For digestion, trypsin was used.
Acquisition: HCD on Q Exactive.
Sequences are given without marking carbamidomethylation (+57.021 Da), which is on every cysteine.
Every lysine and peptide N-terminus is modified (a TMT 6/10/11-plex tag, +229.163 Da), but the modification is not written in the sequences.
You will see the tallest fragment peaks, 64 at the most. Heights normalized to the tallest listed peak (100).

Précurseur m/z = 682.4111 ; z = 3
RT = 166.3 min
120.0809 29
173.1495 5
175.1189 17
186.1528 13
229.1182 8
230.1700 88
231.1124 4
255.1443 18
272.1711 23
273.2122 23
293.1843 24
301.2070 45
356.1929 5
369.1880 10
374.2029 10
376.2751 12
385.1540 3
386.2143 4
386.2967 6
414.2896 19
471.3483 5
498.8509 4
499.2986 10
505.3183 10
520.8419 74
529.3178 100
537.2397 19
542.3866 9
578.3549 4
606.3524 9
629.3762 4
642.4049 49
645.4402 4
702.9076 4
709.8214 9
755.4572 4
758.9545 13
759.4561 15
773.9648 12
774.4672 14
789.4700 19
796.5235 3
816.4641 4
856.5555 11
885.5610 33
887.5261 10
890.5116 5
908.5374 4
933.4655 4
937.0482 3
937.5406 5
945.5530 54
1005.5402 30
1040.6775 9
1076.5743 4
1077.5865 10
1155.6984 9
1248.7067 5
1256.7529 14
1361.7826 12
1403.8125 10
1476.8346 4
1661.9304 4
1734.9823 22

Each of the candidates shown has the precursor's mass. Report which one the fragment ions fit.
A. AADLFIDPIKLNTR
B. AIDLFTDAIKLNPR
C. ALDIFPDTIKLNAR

AIDLFTDAIKLNPR, option B. The number of matched b and y ions is 2 for A, 23 for B and 10 for C.

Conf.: very strong, 99%
Fragment ions:
mz,ion
120.0809,immonium F
175.1189,y1
229.1182,int. ID
230.1700,cleaved tag
255.1443,y2-NH3
272.1711,y2
273.2122,a1
301.2070,b1
369.1880,y3-NH3
386.2143,y3
386.2967,a2
414.2896,b2
471.3483,int. IK
499.2986,y4
520.8419,y7(2+)
529.3178,b3
542.3866,int. AIK
578.3549,y8(2+)
642.4049,b4
758.9545,y11(2+)
759.4561,y11(2+) iso1
773.9648,b10(2+)
774.4672,b10(2+) iso1
789.4700,b5
816.4641,y12(2+)
856.5555,y5
887.5261,b12(2+)
890.5116,b6
1005.5402,b7
1040.6775,y7
1076.5743,b8
1155.6984,y8
1256.7529,y9
1403.8125,y10